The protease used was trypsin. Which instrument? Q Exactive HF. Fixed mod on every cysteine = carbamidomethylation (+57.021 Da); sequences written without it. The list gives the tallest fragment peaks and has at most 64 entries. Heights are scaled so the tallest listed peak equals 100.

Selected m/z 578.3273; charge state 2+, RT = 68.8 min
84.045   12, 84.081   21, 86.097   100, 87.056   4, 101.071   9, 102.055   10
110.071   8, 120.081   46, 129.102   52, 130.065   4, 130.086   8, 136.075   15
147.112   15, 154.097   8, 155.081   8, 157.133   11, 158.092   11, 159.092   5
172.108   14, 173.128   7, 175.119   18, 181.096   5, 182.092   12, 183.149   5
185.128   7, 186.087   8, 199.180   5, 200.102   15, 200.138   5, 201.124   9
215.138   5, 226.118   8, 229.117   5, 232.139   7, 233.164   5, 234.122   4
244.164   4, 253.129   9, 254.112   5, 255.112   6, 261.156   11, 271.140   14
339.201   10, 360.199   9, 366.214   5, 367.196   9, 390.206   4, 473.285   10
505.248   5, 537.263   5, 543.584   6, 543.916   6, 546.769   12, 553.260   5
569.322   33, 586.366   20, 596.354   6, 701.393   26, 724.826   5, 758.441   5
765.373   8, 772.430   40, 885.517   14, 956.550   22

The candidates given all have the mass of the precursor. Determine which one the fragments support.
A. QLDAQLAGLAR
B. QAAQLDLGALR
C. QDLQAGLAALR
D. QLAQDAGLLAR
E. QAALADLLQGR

Answer E: QAALADLLQGR.

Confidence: almost certain, 99%
Identified fragments: 84.045 -> Imm-Q-NH3 | 86.097 -> Imm-L/I | 101.071 -> a1 | 157.133 -> internal AL-CO | 158.092 -> y1-NH3 | 172.108 -> a2 | 175.119 -> y1 | 182.092 -> b2-H2O | 185.128 -> internal AL | 186.087 -> internal QG | 200.102 -> b2 | 201.124 -> internal DL-CO | 229.117 -> internal DL | 232.139 -> y2 | 253.129 -> b3-H2O | 254.112 -> b3-NH3 | 271.140 -> b3 | 360.199 -> y3 | 366.214 -> b4-H2O | 367.196 -> b4-NH3 | 473.285 -> y4 | 553.260 -> b6-NH3 | 569.322 -> parent-H2O^2+ | 586.366 -> y5 | 701.393 -> y6 | 772.430 -> y7 | 885.517 -> y8 | 956.550 -> y9